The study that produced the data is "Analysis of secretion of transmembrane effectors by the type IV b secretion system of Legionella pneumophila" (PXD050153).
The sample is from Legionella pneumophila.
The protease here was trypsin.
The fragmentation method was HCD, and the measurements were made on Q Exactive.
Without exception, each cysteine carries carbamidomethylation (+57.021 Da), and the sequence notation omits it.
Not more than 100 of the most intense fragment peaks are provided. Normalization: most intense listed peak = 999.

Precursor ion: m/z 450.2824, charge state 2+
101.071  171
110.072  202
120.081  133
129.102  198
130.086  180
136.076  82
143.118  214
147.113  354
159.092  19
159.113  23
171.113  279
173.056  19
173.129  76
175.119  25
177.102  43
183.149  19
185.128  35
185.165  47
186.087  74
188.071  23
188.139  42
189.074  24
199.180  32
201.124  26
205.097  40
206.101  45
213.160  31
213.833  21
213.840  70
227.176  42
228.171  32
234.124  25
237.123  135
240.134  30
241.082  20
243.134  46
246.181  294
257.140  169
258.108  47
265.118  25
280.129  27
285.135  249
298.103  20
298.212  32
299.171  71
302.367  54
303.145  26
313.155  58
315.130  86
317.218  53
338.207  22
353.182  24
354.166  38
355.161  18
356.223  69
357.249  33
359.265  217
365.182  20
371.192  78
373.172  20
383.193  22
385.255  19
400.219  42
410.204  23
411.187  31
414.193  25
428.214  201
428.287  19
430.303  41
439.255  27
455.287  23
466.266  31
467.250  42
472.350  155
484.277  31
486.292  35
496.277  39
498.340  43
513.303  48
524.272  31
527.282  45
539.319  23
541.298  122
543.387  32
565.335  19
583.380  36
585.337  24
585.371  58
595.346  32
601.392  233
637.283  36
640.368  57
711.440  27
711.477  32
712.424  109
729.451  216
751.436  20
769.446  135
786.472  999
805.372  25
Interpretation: LGQEIIVK, 0.99
Modified residues: none
Formula: C41H74N10O12
Theoretical neutral mass: 898.5488 Da
Precursor mass error: +1.6 ppm
Intensity explained: 64%
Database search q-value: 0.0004
Neutral mass: 898.550 Da
Residues whose order the peaks leave open: none
Peak identities: y1 (147.11), y2 (246.18), y3 (359.27), y4 (472.35), y5 (601.39), y6 (729.45), y7 (786.47), b2 (171.11), b3 (299.17), b4 (428.21), b5 (541.30), y1-18 (129.10), y1-17 (130.09), y2-18 (228.17), y5-18 (583.38), y6-18 (711.44), y6-17 (712.42), y6-18^2 (356.22), y7-17 (769.45), b4-18 (410.20), b4-17 (411.19), b5-17 (524.27), a2 (143.12), a4 (400.22), a5 (513.30), IV-28 internal (185.17), GQ internal (186.09), II-28 internal (199.18), IV internal (213.16), II internal (227.18), EI internal (243.13), QE internal (258.11), GQE internal (315.13), QEI-18 internal (353.18), QEI internal (371.19), EIIV internal (455.29), QEII internal (484.28), imm Q (101.07)
Likely interfering peptide: TYEKDPAIIAVK, 3+, precursor 449.92. Ions: b2 (265.12), y3 (317.22), y4 (430.30), y5 (543.39), b5 (637.28), y7 (711.48), b7 (805.37)